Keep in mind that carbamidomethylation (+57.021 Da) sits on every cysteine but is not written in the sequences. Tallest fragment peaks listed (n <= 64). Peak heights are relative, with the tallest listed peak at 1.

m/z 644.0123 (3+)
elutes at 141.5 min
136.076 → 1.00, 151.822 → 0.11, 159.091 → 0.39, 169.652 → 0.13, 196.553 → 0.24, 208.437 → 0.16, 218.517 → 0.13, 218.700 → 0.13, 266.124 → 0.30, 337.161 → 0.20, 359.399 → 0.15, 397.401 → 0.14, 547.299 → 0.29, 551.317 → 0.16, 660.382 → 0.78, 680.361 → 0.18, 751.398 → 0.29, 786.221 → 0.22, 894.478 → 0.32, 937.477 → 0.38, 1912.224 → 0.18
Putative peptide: GHAAPILYAVWAEAGYLK (high, 99%)
Modified residues: none
Theoretical neutral mass: 1929.0149 Da
Precursor mass error: +0.1 ppm
Bond coverage: 9 of 17
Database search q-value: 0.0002
Observed mass: 1929.015 Da
Fragment assignments: y(5) at 551.317; y(6) at 680.361; y(7) at 751.398; y(8) at 937.477; b(3) at 266.124; b(4) at 337.161; b(6) at 547.299; b(7) at 660.382; b(9) at 894.478; Imm-Y at 136.076; Imm-W at 159.091

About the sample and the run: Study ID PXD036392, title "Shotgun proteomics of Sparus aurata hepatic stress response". The sample material stems from Sparus aurata. Label-free shotgun proteomics of gilthead seabream liver to characterise the hepatic stress response. Three separate trials (overcrowding, repeated net handling with air exposure, and hypoxia) each compared a control group with a challenged group in triplicate tanks, with two fish sampled per tank. The sample: material: liver; trial: hypoxia; time: 48 h. Digestion of the proteins employed trypsin. Instrument used: Q Exactive.